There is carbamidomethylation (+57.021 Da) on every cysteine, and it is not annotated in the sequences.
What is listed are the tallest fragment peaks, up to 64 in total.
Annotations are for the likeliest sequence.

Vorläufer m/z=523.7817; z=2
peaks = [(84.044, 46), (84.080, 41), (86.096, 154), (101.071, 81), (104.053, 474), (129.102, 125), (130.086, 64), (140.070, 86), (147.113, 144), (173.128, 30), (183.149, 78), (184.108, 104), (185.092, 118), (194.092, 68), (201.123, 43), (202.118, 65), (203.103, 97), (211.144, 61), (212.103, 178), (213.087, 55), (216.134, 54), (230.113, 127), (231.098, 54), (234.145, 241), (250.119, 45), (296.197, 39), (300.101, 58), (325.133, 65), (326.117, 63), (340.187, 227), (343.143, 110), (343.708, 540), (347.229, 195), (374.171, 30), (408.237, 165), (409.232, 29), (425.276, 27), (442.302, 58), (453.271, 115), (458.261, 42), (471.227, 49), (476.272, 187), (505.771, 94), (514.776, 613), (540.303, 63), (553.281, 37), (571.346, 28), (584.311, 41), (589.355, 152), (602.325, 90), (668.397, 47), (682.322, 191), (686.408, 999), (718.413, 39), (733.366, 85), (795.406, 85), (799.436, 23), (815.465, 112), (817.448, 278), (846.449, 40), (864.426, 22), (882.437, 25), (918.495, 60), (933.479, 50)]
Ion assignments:
| m/z | ion |
|---|---|
| 147.113 | y1+ +K |
| 234.145 | y2+ +S |
| 347.229 | y3+ +L |
| 476.272 | y4+ +E |
| 589.355 | y5+ +L |
| 686.408 | y6+ +P |
| 343.708 | y6++ |
| 817.448 | y7+ +M |
| 409.232 | y7++ |
| 918.495 | y8+ +T |
| 230.113 | b2+ +QT |
| 129.102 | y1-H2O+ |
| 130.086 | y1-NH3+ |
| 216.134 | y2-H2O+ |
| 458.261 | y4-H2O+ |
| 571.346 | y5-H2O+ |
| 668.397 | y6-H2O+ |
| 799.436 | y7-H2O+ |
| 212.103 | b2-H2O+ |
| 213.087 | b2-NH3+ |
| 343.143 | b3-H2O+ |
| 553.281 | b5-H2O+ |
| 682.322 | b6-H2O+ |
| 795.406 | b7-H2O+ |
| 882.437 | b8-H2O+ |
| 101.071 | a1+ |
| 202.118 | a2+ |
| 514.776 | p-H2O++ |
| 183.149 | internal-PL-CO |
| 211.144 | internal-PL |
| 340.187 | internal-PLE |
| 453.271 | internal-PLEL |
| 471.227 | internal-MPLE |
| 540.303 | internal-PLELS |
| 84.044 | E-H2O immonium |
| 84.080 | K-NH3 immonium |
| 86.096 | L/I immonium |
| 104.053 | M immonium |
Peptide matches:
1) QTMPLELSK, probability 0.99
Chemical formula: C45H79N11O15S
Mass error: +1.0 ppm
Intensity explained: 78%
Backbone bonds with an ion: 8 of 8
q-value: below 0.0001
Taxon: Prevotella intermedia
Measured neutral mass: 1045.549 Da
Stretches of unproven order: none
Another precursor seems to contribute: ISLMGTTAPR, 2+, precursor 523.79. Ions: b2+ 201.123, y6+ 602.325, y7+ 733.366, y8+ 846.449, y9+ 933.479

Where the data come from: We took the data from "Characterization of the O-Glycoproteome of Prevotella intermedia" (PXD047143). Origin (species): Prevotella intermedia ATCC 25611 = DSM 20706. Recorded for this sample: strain: ATCC 25611. The proteins had been digested by trypsin. The instrument used was Orbitrap Fusion Lumos.